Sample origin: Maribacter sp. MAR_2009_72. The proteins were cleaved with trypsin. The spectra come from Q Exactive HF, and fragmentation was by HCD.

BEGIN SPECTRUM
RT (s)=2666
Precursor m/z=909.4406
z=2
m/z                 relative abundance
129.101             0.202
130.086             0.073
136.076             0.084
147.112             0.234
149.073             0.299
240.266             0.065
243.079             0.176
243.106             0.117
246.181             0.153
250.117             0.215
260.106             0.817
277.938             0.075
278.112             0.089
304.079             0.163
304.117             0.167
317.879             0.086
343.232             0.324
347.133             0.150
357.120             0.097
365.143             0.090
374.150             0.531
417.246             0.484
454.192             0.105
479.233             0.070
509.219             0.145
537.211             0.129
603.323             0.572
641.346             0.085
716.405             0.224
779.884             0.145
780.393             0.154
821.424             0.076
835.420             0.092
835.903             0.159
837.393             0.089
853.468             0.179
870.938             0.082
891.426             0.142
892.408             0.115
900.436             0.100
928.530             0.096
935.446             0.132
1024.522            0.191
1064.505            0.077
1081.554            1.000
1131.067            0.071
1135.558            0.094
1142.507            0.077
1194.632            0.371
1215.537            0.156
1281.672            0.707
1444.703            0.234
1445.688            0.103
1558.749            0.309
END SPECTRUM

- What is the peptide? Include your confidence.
  MQNYSLGGNHLWGNVK
Assignment confidence: almost certain

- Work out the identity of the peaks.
  y1-H2O (129.101), y1-NH3 (130.086), Y immonium (136.076), y1 (147.112), b2-NH3 (243.079), internal QN (243.106), y2 (246.181), internal NY-CO (250.117), b2 (260.106), internal NY (278.112), internal NYS-H2O (347.133), b3-NH3 (357.120), internal NYS (365.143), b3 (374.150), y4 (417.246), a4 (509.219), b4 (537.211), y5 (603.323), y12 2+ (641.346), y6 (716.405), y14 2+ (779.884), y14 2+ 13C (780.393), y15-NH3 2+ (835.420), y7 (853.468), precursor-H2O 2+ (900.436), y9 (1024.522), y10 (1081.554), y11 (1194.632), b11 (1215.537), y12 (1281.672), y14 (1558.749)

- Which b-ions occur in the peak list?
  b2, b3, b4 and b11.